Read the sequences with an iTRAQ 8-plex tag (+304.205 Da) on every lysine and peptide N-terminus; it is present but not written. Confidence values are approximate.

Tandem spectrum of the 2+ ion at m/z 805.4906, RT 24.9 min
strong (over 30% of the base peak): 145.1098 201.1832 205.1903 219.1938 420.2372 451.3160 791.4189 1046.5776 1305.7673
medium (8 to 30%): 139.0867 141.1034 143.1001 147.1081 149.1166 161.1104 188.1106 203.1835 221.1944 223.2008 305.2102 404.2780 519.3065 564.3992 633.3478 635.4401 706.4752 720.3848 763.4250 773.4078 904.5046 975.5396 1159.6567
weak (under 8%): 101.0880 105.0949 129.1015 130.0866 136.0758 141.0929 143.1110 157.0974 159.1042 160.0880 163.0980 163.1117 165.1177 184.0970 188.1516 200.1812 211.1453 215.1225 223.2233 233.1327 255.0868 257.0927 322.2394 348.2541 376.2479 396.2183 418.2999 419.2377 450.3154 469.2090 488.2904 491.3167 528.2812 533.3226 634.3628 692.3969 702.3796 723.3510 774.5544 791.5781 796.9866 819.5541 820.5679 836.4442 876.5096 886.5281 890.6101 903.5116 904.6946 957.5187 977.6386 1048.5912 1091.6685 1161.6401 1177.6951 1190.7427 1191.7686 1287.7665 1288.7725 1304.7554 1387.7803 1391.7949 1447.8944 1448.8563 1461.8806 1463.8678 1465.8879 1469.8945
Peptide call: DVNSAIAAIK
How sure: 99%
Alternatives: none in contention
PTMs: only the fixed ones; Bond coverage: 9 of 9; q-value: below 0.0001; Observed mass: 1608.967 Da; Stretches of unproven order: none
Fragment matches:
* 451.32 = y1
* 564.40 = y2
* 635.44 = y3
* 706.48 = y4
* 819.55 = y5
* 890.61 = y6
* 977.64 = y7
* 1091.67 = y8
* 1190.74 = y9
* 420.24 = b1
* 519.31 = b2
* 633.35 = b3
* 720.38 = b4
* 791.42 = b5
* 904.50 = b6
* 975.54 = b7
* 1046.58 = b8
* 1159.66 = b9
* 702.38 = b4-H2O
* 773.41 = b5-H2O
* 957.52 = b7-H2O
* 491.32 = a2
* 763.43 = a5
* 876.51 = a6
* 796.99 = prec-NH3++
* 305.21 = cleaved tag

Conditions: The sample derives from Acanthochromis polyacanthus. Conditions of this sample: material: whole brain; time: juvenile, 5 weeks old; extract: protein, tryptic peptides, SCX fractionated; mixed channels: control and elevated CO2 (short-term, long-term, inter-generational) for sensitive and tolerant parental phenotypes. Enzymatic digestion was performed using trypsin. For these measurements the instrument was Q Exactive HF.